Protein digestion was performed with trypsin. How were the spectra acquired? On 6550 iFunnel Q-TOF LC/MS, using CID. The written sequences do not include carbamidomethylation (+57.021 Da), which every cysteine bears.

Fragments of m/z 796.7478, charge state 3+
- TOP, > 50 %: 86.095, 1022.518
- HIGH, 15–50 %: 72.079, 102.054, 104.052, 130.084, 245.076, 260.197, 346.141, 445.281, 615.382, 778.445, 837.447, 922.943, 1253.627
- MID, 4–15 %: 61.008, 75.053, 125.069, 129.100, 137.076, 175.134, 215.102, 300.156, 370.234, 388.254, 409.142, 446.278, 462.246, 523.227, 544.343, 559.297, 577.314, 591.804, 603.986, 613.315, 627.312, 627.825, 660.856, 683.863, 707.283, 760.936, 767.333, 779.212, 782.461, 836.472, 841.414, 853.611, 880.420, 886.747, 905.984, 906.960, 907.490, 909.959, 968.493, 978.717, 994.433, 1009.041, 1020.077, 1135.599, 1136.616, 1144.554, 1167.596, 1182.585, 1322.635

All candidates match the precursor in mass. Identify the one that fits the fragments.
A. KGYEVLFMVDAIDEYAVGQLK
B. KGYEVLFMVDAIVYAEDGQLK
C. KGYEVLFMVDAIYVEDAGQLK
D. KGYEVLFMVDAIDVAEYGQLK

Answer: A

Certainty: 99%
Interpreted peaks:
72.08: imm V
86.10: imm L/I
102.05: imm E
104.05: imm M
130.08: y1-NH3
215.10: VD internal
245.08: DE internal
260.20: y2
300.16: DAI internal
346.14: MVD internal
388.25: y3
445.28: y4
544.34: y5
559.30: b5-H2O
591.80: b10²⁺
615.38: y6
627.31: b11²⁺
683.86: b12²⁺
778.45: y7
837.45: b7
841.41: y15-NH3²⁺
907.49: y8
922.94: b16²⁺
968.49: b8
1022.52: y9
1135.60: y10
1182.59: b10
1253.63: b11